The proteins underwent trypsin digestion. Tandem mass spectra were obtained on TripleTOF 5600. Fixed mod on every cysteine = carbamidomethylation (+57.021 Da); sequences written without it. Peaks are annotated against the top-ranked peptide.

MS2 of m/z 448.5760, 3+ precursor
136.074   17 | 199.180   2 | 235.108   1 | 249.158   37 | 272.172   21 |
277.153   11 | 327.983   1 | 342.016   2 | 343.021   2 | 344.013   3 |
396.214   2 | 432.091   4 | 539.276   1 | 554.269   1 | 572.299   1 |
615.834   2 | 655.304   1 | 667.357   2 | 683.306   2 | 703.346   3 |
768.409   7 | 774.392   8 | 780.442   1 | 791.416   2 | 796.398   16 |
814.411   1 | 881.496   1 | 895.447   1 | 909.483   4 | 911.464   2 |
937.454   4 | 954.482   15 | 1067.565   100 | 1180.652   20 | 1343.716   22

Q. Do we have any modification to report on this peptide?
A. No, none.

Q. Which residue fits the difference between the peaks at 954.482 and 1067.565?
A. gap=113.083; residue=leucine or isoleucine (L/I); residue mass=113.084

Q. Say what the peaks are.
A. 272.172 (y2), 791.416 (y6), 396.214 (y6(2+)), 954.482 (y7), 1067.565 (y8), 1180.652 (y9), 277.153 (b2), 703.346 (y5-NH3), 774.392 (y6-NH3), 937.454 (y7-NH3), 249.158 (a2), 1343.716 (p), 235.108 (internal-YA), 554.269 (internal-YAYR), 136.074 (Imm-Y)

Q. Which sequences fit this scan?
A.
* YIIYAYREPR - very strong

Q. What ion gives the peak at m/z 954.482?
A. m/z 954.482, ion y7, the last 7 residues (YAYREPR), charge 1+.

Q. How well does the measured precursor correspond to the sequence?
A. Calculated m/z: 448.5751; error: +2.1 ppm.

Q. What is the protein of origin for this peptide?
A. Zona pellucida-binding protein 1 (ZPBP, Q29108), residues 158 to 167.